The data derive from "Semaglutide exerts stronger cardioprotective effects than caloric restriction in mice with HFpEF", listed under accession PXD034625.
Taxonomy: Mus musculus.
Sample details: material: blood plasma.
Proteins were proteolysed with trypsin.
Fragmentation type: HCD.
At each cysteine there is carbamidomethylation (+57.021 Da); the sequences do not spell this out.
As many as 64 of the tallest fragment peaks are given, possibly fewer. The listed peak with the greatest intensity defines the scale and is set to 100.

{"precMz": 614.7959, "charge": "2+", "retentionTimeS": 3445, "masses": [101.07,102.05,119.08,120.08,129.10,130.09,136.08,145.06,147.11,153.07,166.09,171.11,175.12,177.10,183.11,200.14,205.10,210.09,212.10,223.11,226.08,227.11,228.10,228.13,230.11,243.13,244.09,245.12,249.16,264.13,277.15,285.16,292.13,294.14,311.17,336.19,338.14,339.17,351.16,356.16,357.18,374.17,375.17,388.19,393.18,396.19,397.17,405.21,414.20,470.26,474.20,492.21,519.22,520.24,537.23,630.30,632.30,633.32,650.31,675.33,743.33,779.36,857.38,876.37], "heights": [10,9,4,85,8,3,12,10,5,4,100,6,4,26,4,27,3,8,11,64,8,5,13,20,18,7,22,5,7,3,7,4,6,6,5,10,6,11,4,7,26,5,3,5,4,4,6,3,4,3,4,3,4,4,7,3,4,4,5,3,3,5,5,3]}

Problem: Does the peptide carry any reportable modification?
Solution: No reportable modification.

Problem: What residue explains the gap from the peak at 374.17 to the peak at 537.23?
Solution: Taking the difference yields 163.06, in agreement with tyrosine (Y), residue mass 163.06.

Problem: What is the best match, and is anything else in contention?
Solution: GSTQYLENLGF
Chance of being right: 0.99

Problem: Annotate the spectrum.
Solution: 101.07 = imm(Q), 102.05 = imm(E), 120.08 = imm(F), 136.08 = imm(Y), 145.06 = b2, 166.09 = y1, 171.11 = LG internal, 200.14 = NL-CO internal, 205.10 = y2-H2O, 212.10 = TQ-H2O internal, 223.11 = y2, 226.08 = EN-H2O internal, 228.10 = b3-H2O, 228.13 = NL internal, 230.11 = TQ internal, 243.13 = LE internal, 244.09 = EN internal, 249.16 = YL-CO internal, 264.13 = QY-CO internal, 277.15 = YL internal, 285.16 = NLG internal, 292.13 = QY internal, 336.19 = y3, 339.17 = LEN-H2O internal, 356.16 = b4-H2O, 357.18 = LEN internal, 374.17 = b4, 375.17 = TQY-H2O internal, 393.18 = TQY internal, 405.21 = QYL internal, 414.20 = ENLG internal, 470.26 = LENL internal, 519.22 = b5-H2O, 520.24 = YLEN internal, 537.23 = b5, 632.30 = b6-H2O, 650.31 = b6, 675.33 = y6-NH3, 779.36 = b7, 876.37 = b8-NH3

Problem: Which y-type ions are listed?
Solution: y1, y2 and y3.

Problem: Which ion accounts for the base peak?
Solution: Peak at m/z 166.09, assigned y1: the last residue (F), charge 1+.

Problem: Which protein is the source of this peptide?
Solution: Corticosteroid-binding globulin (Serpina6, Q06770), residues 78 to 88.

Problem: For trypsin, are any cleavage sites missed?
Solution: Zero missed sites.